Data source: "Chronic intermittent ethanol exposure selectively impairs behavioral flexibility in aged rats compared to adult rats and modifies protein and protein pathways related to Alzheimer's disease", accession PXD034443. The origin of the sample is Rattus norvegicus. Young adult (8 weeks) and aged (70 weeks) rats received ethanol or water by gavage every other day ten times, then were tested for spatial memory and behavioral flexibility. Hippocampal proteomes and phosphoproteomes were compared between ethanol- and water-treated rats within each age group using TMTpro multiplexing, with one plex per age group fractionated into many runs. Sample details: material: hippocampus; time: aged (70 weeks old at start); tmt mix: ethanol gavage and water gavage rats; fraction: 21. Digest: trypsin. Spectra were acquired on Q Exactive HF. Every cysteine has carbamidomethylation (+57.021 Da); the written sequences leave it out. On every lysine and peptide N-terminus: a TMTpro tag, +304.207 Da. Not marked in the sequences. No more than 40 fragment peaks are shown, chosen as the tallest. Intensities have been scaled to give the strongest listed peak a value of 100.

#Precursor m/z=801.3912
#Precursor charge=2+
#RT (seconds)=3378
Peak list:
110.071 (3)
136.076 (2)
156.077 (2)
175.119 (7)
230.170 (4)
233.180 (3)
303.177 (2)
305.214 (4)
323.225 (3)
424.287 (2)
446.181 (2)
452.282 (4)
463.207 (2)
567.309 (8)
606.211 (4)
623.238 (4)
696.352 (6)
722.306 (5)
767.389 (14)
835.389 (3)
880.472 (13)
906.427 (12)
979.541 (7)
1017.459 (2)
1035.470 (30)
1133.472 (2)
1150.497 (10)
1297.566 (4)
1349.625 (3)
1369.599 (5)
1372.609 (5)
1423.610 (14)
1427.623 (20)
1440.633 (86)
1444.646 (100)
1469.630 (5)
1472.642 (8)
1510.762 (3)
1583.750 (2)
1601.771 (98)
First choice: FDEAIVCCQR (prob. 0.99)
Calculated mass: 1600.7662 Da | Precursor mass error: +1.0 ppm | Backbone bonds with an ion: 9 of 9 | Neutral mass: 1600.768 Da | Order not shown by the fragments: none
Identified fragments: y1 at 175.119, y2 at 303.177, whole tag at 305.214, a1 at 424.287, y3-NH3 at 446.181, b1 at 452.282, y3 at 463.207, b2 at 567.309, y4-NH3 at 606.211, y4 at 623.238, b3 at 696.352, y5 at 722.306, b4 at 767.389, y6 at 835.389, b5 at 880.472, y7 at 906.427, b6 at 979.541, y8-H2O at 1017.459, y8 at 1035.470, y9-NH3 at 1133.472, y9 at 1150.497, prec at 1601.771